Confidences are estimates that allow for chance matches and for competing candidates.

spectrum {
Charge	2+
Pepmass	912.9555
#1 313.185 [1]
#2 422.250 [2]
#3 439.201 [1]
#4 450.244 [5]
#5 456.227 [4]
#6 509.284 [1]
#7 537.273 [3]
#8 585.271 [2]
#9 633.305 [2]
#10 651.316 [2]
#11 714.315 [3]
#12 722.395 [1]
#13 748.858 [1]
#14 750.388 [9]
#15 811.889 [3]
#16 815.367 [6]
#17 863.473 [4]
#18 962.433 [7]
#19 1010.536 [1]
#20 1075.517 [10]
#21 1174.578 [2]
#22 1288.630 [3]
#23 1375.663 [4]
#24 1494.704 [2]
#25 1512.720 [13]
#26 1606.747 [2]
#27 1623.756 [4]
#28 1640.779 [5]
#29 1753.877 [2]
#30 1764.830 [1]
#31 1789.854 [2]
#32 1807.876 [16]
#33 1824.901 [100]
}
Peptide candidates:
1. ALQHSNVLFTEEHGSR (prob. 0.99)
Chemical formula: C78H121N25O26
Monoisotopic mass: 1823.8915 Da
Bonds covered: 12 of 15
Protein: Collagen alpha-5(VI) chain (Col6a5, A6H584)
Species: Mus musculus
Peaks accounted for: 456.227 y4+; 585.271 y5+; 714.315 y6+; 815.367 y7+; 962.433 y8+; 1075.517 y9+; 1174.578 y10+; 1288.630 y11+; 1375.663 y12+; 1512.720 y13+; 1640.779 y14+; 1753.877 y15+; 313.185 b3+; 450.244 b4+; 537.273 b5+; 651.316 b6+; 750.388 b7+; 863.473 b8+; 1010.536 b9+; 439.201 y4-NH3+; 1494.704 y13-H2O+; 1623.756 y14-NH3+; 811.889 y14-H2O++; 633.305 b6-H2O+; 422.250 a4+; 509.284 a5+; 722.395 a7+; 1824.901 precursor+

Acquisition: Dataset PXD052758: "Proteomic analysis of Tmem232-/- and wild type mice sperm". Species of origin: Mus musculus. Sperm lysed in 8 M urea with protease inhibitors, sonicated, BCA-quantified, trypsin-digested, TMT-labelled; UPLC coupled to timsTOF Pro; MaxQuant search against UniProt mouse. Sample conditions: material: sperm from caudal epididymis; time: 8 weeks old; multiplexed genotypes: Tmem232 knockout and wild type. Protease used: trypsin. Run on timsTOF Pro. Fragments with a clear isotope pattern were recalculated as singly charged ions.